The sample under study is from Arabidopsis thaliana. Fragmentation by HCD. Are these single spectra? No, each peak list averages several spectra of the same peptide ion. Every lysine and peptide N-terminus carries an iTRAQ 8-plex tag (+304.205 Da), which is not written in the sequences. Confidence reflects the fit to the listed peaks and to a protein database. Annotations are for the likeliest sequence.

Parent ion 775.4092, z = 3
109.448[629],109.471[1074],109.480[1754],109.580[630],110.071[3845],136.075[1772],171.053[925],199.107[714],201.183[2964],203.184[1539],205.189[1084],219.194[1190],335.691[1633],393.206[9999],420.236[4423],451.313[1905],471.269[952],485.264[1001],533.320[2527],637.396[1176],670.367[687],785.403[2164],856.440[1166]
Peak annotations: 451.31 y(1), 637.40 y(2), 420.24 b(1), 533.32 b(2), 335.69 b(3)++, 785.40 b(4), 393.21 b(4)++, 856.44 b(5), 485.26 b(6)++, 110.07 Imm-H, 136.08 Imm-Y
Sequences that fit:
#1 DLHDAIASGNYPEWK, 0.99
Mods: only the fixed ones
Share of listed intensity explained: 69%
Bond coverage: 8 of 14
Protein: Catalase-3 (CAT3, Q42547)
Residues: 254-268
Species: Arabidopsis thaliana
Order not shown by the fragments: A7-E13